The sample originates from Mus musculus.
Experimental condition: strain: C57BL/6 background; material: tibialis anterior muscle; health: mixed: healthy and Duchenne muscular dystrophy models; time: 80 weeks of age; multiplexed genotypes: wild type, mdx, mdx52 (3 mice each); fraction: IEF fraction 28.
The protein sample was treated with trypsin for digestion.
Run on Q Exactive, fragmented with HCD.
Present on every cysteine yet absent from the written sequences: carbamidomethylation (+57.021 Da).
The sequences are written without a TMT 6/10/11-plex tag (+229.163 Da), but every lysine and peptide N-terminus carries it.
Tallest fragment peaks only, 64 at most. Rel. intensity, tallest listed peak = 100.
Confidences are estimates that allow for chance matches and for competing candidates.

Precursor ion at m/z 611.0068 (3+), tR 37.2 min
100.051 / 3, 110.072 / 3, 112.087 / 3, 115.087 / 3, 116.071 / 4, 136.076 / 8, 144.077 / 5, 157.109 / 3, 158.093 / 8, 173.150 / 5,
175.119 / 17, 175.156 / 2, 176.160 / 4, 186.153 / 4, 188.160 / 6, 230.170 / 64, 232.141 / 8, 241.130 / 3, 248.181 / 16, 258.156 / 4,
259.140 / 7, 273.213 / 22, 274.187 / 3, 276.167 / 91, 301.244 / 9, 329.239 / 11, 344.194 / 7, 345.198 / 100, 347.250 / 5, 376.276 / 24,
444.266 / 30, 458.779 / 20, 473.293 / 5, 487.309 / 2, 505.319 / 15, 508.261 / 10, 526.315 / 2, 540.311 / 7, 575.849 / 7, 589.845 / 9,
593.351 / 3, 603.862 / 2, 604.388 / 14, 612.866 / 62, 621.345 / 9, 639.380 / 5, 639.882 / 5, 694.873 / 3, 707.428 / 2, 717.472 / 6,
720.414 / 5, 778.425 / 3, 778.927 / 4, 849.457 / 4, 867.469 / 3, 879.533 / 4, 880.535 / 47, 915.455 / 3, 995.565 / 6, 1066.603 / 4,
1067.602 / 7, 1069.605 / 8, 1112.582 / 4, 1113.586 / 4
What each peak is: 175.12 is y1 | 276.17 is y2 | 915.46 is y7 | 329.24 is b1 | 444.27 is b2 | 458.78 is b4^2 | 540.31 is b5^2 | 589.85 is b6^2 | 639.38 is b7^2 | 778.43 is b9^2 | 157.11 is y1-H2O | 158.09 is y1-NH3 | 258.16 is y2-H2O | 259.14 is y2-NH3 | 301.24 is a1 | 112.09 is immonium R-NH3 | 136.08 is immonium Y | 230.17 is whole tag | 639.88 is b7^2 iso1 | 778.93 is b9^2 iso1
Possible peptides: {"VN[+0.9840]KDYVVYDTR": 0.99}
PTMs: deamidation on N2
Monoisotopic mass: 1829.9929 Da
Precursor error: +3.1 ppm
Explained intensity: 40%
Bonds covered: 8 of 10
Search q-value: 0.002
Organism: Mus musculus
Observed mass: 1829.999 Da